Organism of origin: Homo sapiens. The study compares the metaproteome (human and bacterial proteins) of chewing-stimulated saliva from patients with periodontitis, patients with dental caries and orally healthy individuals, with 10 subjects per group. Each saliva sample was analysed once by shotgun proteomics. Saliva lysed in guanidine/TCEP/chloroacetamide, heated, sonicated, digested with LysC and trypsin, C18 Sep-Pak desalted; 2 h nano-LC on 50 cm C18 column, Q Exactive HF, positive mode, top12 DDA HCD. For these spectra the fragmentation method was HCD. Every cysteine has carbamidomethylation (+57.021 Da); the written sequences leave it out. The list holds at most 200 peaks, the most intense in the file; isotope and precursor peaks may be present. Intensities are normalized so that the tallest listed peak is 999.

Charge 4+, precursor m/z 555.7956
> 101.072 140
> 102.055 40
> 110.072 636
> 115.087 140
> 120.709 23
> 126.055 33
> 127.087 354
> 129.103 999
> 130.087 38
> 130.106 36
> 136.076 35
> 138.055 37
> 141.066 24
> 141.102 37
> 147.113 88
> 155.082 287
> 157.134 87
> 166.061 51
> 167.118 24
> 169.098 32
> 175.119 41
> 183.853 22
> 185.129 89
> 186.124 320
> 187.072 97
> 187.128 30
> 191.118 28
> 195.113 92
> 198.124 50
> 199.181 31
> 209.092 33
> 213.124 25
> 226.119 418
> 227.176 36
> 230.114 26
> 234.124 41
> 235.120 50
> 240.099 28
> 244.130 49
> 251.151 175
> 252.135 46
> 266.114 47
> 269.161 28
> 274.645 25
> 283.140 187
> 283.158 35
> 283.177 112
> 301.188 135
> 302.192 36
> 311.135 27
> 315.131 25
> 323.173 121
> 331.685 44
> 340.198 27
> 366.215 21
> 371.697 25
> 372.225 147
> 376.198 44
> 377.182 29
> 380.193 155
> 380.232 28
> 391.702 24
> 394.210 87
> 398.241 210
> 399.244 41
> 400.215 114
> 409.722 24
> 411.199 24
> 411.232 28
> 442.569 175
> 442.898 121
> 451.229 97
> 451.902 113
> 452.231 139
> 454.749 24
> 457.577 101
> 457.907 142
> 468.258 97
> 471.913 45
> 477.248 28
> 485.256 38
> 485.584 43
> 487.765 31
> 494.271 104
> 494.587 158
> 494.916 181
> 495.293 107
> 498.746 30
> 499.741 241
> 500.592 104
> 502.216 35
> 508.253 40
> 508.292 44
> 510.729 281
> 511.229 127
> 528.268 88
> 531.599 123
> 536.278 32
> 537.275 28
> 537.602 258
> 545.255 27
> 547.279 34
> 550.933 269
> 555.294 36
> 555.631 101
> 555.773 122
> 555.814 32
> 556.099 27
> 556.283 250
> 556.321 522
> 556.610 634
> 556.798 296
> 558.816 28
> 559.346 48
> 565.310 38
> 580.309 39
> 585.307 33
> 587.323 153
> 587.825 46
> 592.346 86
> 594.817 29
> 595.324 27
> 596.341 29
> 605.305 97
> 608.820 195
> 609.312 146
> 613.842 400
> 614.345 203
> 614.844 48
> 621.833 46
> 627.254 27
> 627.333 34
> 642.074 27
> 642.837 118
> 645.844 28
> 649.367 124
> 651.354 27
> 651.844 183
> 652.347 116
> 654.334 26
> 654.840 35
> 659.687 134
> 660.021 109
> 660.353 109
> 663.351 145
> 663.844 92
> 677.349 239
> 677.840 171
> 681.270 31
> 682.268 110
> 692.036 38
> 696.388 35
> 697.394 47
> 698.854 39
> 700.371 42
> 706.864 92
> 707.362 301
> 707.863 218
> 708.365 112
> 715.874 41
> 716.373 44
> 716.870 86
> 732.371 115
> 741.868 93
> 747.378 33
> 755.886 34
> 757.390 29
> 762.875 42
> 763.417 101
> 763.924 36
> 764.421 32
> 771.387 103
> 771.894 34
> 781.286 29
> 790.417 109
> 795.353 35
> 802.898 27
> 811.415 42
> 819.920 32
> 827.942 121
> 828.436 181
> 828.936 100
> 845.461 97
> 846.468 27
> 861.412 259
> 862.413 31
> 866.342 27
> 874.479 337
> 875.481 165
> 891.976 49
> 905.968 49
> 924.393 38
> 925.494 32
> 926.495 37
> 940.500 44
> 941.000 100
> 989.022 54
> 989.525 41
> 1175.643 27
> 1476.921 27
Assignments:
y1 +K	147.113
y3 +PG	301.188
y4 +P	398.241
y5 +P	495.293
y6 +P	592.346
y7 +G	649.367
y9 +PQ	874.479
y11 2+ +NK	558.816
y12 2+ +G	587.323
y13 2+ +E	651.844
y14 2+ +Q	715.874
y16 2+ +PQ	828.436
b2 +GK	186.124
b3 +P	283.177
b4 +Q	411.232
b5 +G	468.258
b6 +P	565.310
b6 2+	283.158
b7 2+ +P	331.685
b8 +Q	790.417
y1-H2O	129.103
y1-NH3	130.087
y4-H2O	380.232
y13-H2O 2+	642.837
y14-H2O 2+	706.864
y14-NH3 2+	707.362
y15-NH3 2+	771.387
y16-NH3 2+	819.920
b2-NH3	169.098
b4-NH3	394.210
b5-NH3	451.229
b5-NH3 2+	226.119
b6-NH3 2+	274.645
b7-NH3 2+	323.173
int(GPP)	252.135
int(PQG)	283.140
int(QEG)	315.131
int(NKP)	340.198
int(PQGP)	380.193
int(PQGPP)	477.248
int(PQGPPQ)	605.305
imm. Q	101.072
imm. E	102.055
y1-H2O iso1	130.106
b2 iso1	187.128
y3 iso1	302.192
y4 iso1	399.244
y12 2+ iso1	587.825
y13 2+ iso1	652.347
y14-NH3 2+ iso1	707.863
y14-NH3 2+ iso2	708.365
y14 2+ iso1	716.373
y15-NH3 2+ iso1	771.894
y16 2+ iso1	828.936
y9 iso1	875.481
Top hit: GKPQGPPQQEGNKPQGPPPPGK
Posterior probability: 99%
Modifications: none | Bonds covered: 17 of 21 | Protein match: Basic salivary proline-rich protein 4 (PRB4, P10163) | Observed mass: 2219.153 Da | Residues the ladder does not order: G1-K2, N12-K13, P14-Q15, P20-G21